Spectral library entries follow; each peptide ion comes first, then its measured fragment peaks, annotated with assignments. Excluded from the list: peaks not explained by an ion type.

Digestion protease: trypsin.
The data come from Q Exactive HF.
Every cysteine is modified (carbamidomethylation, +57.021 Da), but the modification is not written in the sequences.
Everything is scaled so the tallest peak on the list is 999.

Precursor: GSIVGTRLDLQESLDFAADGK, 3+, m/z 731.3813
173.128 320 internal SI-CO
201.123 132 internal SI
204.135 672 y2
229.116 89 internal LD
240.133 999 b3-H2O
258.144 591 b3
319.160 394 y3
390.198 168 y4
461.233 383 y5
608.302 532 y6
723.335 502 y7
836.414 268 y8
899.487 387 b9
909.951 118 y17-NH3^2+
918.465 719 y17^2+
918.964 900 y17^2+ iso1
923.445 393 y9
959.495 99 y18-NH3^2+
968.003 604 y18^2+
1052.485 169 y10
1140.627 117 b11
Estimated probability: 99%

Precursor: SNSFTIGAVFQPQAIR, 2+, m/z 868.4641
120.081 62 immonium F
157.134 47 internal AI-CO
175.119 119 y1
185.055 15 b2-NH3
185.129 42 internal AI
187.144 36 internal TI-CO
202.082 157 b2
207.113 33 internal SF-CO
215.139 14 internal TI
226.118 15 internal QP
228.134 14 internal GAV
235.108 31 internal SF
249.124 38 internal FT
271.105 134 b3-H2O
272.085 15 b3-NH3
288.202 16 y2
289.114 115 b3
297.156 31 internal PQA
318.146 90 internal SFT-H2O
336.155 17 internal SFT
359.240 16 y3
418.172 46 b4-H2O
450.196 15 internal NSFT
519.221 80 b5-H2O
537.229 40 b5
567.325 84 y5-NH3
584.353 342 y5
632.301 31 b6-H2O
695.382 17 y6-NH3
712.413 117 y6
760.358 16 b8-H2O
859.480 439 y7
958.549 269 y8
1029.586 189 y9
1069.574 16 y10-NH3
1086.607 999 y10
1199.693 268 y11
1300.738 230 y12
Estimated probability: 99%

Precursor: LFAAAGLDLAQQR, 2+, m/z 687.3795
101.072 82 immonium Q
120.081 403 immonium F
143.082 62 internal AA
157.134 850 internal LA-CO
175.120 369 y1
185.129 564 internal LA
214.119 71 internal AAA
219.113 63 internal FA
233.166 659 a2
261.160 733 b2
290.150 112 internal FAA
332.198 398 b3
361.188 80 internal FAAA
431.237 82 y3
502.272 270 y4
615.358 372 y5
730.387 538 y6
900.491 999 y8
971.531 636 y9
1042.559 437 y10
1113.607 504 y11
Estimated probability: 99%

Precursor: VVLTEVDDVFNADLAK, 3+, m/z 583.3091
129.103 93 y1-H2O
130.086 59 y1-NH3
147.113 213 y1
171.149 660 a2
186.088 86 internal NA
187.145 89 internal LT-CO
197.129 200 internal LT-H2O
199.145 446 b2
203.103 60 internal TE-CO
211.108 50 internal EV-H2O
215.139 160 internal LT
218.150 178 y2
229.119 58 internal EV
231.062 67 internal DD
231.098 197 internal TE
262.119 89 internal FN
300.156 71 internal ADL
301.115 89 internal NAD
312.228 72 b3
326.173 101 internal LTE-H2O
330.128 174 internal VDD
330.168 56 internal TEV
331.234 246 y3
344.184 70 internal LTE
413.273 58 b4
414.197 92 internal NADL
443.252 92 internal VLTE
446.259 184 y4
448.181 71 internal FNAD
517.299 375 y5
524.304 66 b5-H2O
542.319 239 b5
614.314 161 y6-NH3
631.342 760 y6
641.393 93 b6
761.380 62 y7-NH3
778.408 999 y7
871.443 95 b8
877.477 70 y8
992.505 80 y9
1107.527 53 y10
1206.598 79 y11
Estimated probability: 99%

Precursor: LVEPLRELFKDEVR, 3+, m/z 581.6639
120.082 61 immonium F
175.119 180 y1
185.165 839 a2
201.124 128 internal VE-CO
213.159 312 b2
229.116 39 internal VE
274.189 249 y2
403.230 143 y3
518.256 67 y4
646.345 45 y5
701.397 999 y11^2+
756.910 226 y12-H2O^2+
765.917 813 y12^2+
793.422 49 y6
815.455 400 y13^2+
Estimated probability: 99%

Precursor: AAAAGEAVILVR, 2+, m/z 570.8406
84.045 42 immonium E-H2O
86.097 258 immonium L/I
115.087 381 a2
143.081 883 b2
159.077 64 internal GE-CO
175.119 328 y1
187.071 53 internal GE
200.103 49 internal AAG
214.119 943 b3
257.161 132 y2-NH3
258.108 175 internal AGE
267.148 190 b4-H2O
274.187 47 y2
285.157 42 b4
329.145 121 internal AAGE
387.271 148 y3
500.356 281 y4
599.423 301 y5
670.461 534 y6
799.500 274 y7
856.524 999 y8
927.559 473 y9
998.598 226 y10
Estimated probability: 99%